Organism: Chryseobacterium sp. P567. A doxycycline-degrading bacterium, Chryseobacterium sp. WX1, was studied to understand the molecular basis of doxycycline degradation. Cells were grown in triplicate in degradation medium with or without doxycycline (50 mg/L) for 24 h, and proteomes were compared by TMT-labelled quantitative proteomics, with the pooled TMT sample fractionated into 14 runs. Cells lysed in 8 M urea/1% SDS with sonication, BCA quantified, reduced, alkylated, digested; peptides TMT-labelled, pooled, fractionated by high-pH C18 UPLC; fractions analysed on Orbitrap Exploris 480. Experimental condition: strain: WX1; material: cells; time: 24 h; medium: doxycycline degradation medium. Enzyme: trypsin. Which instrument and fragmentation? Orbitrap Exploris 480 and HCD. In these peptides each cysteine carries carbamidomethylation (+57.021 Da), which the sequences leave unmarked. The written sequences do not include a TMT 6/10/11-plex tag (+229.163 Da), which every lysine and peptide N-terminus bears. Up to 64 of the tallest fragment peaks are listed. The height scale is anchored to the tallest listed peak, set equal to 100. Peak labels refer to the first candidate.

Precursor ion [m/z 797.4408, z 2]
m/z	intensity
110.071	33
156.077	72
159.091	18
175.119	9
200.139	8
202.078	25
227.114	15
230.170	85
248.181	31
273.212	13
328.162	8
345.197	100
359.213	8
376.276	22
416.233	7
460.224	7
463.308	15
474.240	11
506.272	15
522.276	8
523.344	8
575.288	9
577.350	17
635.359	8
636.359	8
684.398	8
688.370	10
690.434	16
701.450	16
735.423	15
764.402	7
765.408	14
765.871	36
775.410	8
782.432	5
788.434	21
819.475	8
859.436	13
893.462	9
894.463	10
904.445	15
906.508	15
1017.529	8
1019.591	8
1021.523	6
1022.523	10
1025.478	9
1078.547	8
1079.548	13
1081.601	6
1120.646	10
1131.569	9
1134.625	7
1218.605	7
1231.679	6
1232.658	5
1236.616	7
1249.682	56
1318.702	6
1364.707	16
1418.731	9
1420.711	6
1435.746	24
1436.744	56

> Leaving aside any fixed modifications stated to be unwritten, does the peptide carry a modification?
Yes, list deamidation on N1.

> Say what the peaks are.
m/z 230.17: whole tag
m/z 345.20: b_1
m/z 376.28: y_1
m/z 463.31: y_2
m/z 474.24: b_2
m/z 575.29: b_3
m/z 577.35: y_3
m/z 688.37: b_4
m/z 690.43: y_4
m/z 775.41: b_5
m/z 788.43: precursor-H2O²⁺
m/z 819.48: y_5
m/z 904.45: b_6
m/z 906.51: y_6
m/z 1017.53: b_7
m/z 1019.59: y_7
m/z 1120.65: y_8
m/z 1131.57: b_8
m/z 1218.61: b_9
m/z 1231.68: y_9-H2O
m/z 1232.66: y_9-NH3
m/z 1249.68: y_9

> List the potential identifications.
N(deam)ETLSELNSK [0.99]

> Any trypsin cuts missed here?
No site was missed.

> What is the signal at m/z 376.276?
Ion: y_1. m/z: 376.276. Corresponds to the last residue (K), charge 1+.

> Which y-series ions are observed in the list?
y1, y2, y3, y4, y5, y6, y7, y8 and y9.

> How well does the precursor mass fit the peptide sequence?
The calculated m/z equals 797.4404; accordingly, the error equals +0.5 ppm.